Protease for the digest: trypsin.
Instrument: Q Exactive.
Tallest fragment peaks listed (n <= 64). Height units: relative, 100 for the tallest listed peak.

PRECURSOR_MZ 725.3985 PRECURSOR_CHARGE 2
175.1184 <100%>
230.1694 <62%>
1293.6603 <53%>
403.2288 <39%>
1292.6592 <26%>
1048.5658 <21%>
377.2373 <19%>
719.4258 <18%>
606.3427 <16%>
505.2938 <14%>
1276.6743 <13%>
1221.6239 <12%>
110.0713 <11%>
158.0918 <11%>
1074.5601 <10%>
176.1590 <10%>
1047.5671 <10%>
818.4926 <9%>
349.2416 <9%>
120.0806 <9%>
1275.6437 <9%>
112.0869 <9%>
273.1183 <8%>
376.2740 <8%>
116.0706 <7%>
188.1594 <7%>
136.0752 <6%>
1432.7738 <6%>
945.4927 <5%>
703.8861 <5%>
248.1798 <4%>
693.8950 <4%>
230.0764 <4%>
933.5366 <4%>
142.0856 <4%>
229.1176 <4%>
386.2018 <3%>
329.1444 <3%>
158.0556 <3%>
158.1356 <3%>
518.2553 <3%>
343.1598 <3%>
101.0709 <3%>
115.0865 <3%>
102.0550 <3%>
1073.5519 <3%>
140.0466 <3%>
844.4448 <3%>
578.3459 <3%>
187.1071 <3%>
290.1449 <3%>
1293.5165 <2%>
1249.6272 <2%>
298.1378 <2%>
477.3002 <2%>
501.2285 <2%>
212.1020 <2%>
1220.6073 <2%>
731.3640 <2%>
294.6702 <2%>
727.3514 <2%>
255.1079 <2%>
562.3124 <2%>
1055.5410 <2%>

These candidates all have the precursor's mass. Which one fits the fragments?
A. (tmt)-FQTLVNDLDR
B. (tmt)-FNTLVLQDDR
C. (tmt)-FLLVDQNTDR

A fits best. In terms of matched b and y ions, the counts are 14 for A, 4 for B and 4 for C.

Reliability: high, 99%
Labelled peaks:
  101.0709 Imm-Q
  112.0869 Imm-R-NH3
  120.0806 Imm-F
  158.0918 y1-NH3
  175.1184 y1
  229.1176 int(DL)
  230.0764 int(ND)
  230.1694 whole tag
  273.1183 y2-NH3
  290.1449 y2
  329.1444 int(VND)
  343.1598 int(NDL)
  349.2416 a1
  377.2373 b1
  386.2018 y3-NH3
  403.2288 y3
  477.3002 a2
  501.2285 y4-NH3
  505.2938 b2
  518.2553 y4
  578.3459 a3
  606.3427 b3
  719.4258 b4
  731.3640 y6
  818.4926 b5
  844.4448 y7
  945.4927 y8
  1047.5671 b7
  1055.5410 y9-H2O
  1073.5519 y9